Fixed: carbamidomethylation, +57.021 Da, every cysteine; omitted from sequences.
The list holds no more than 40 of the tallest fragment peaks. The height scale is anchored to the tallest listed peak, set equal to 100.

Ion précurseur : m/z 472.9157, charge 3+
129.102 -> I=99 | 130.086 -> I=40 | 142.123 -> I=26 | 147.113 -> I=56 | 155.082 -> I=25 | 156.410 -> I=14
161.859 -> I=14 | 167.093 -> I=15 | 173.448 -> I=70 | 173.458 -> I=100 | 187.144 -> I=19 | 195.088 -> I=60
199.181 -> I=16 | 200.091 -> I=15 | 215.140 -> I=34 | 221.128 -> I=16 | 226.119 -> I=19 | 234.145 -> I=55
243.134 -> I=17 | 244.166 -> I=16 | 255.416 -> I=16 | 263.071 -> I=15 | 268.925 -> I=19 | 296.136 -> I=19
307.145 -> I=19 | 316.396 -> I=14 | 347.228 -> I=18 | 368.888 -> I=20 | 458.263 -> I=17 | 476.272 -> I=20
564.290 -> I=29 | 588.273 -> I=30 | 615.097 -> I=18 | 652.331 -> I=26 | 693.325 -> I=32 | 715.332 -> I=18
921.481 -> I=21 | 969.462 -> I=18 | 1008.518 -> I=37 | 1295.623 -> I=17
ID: LTGHSSTKEELSK, 0.99
Mods: none | Molecular formula: C59H101N17O23 | Monoisotopic mass: 1415.7256 Da | Precursor mass error: -0.2 ppm | Explained intensity: 44% | Backbone bonds with an ion: 8 of 12 | Observed mass: 1415.725 Da | Stretches of unproven order: G3-H4, S6-E9
Matched peaks: y1 at 147.113, y2 at 234.145, y3 at 347.228, y4 at 476.272, y8 at 921.481, y9 at 1008.518, y12++ at 652.331, b2 at 215.140, y1-H2O at 129.102, y1-NH3 at 130.086, y4-H2O at 458.263, y10-H2O++ at 564.290, a2 at 187.144, a3 at 244.166, int TGH at 296.136

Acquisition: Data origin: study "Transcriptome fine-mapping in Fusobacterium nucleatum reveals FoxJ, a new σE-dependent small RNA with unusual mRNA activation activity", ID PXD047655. Biological source: Fusobacterium nucleatum subsp. nucleatum ATCC 23726. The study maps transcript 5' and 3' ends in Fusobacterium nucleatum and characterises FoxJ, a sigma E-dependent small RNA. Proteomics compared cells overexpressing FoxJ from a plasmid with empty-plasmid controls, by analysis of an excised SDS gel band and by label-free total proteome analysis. Recorded for this sample: strain: ATCC 23726; material: cells; genome: NZ_CP028109.1. The proteins were cleaved with trypsin. For these measurements the instrument was Orbitrap Fusion and fragmentation was done by HCD.